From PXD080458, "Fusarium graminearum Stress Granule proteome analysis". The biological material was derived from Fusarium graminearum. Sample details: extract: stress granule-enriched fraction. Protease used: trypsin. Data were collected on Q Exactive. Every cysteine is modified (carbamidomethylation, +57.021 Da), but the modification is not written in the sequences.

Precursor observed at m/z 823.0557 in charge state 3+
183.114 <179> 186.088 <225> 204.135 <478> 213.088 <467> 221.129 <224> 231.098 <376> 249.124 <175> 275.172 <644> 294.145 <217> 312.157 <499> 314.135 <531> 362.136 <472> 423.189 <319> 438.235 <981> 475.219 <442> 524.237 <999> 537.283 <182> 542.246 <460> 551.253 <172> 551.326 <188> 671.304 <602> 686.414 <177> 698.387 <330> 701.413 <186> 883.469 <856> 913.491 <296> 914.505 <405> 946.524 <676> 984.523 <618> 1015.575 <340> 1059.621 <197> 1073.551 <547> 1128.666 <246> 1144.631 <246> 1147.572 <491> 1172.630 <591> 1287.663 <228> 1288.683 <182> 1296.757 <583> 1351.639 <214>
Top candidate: [Gln->pyro-Glu]-QVTETFIANEGM[Oxidation]YTGQFIYAGK
ID confidence: 99%
Molecular formula: C112H163N25O36S
Matched intensity: 59%
Cleavages seen: 11 of 21
Protein match: Uncharacterized protein (FUG_LOCUS245058, A0A679NLN3)
Organism: Gibberella zeae
Precursor neutral mass: 2466.145 Da
Order taken from the database: Q1-T3, E4-T5, F6-E10, G11-M12, G15-Q16, G21-K22
Peak assignments:
b(5)-H2O: 524.237
y(4): 438.235
y(8): 883.469
y(3): 275.172
y(9): 984.523
b(6)-H2O: 671.304
b(3): 312.157
y(10): 1147.572
y(2): 204.135
internal TE-H2O: 213.088
b(5): 542.246
internal TE: 231.098
y(6): 698.387
b(4)-H2O: 423.189
internal AN: 186.088
internal TF-CO: 221.129
b(3)-H2O: 294.145
y(12): 1351.639
y(5): 551.326
a(2): 183.114
internal TF: 249.124
Probably co-isolated: LGPHPIWTNGVPALTEVQLNALK, 3+, precursor 823.46. Ions: y(9) 1015.575, b(10) 1073.551, y(10) 1128.666, b(11) 1172.630, y(12) 1296.757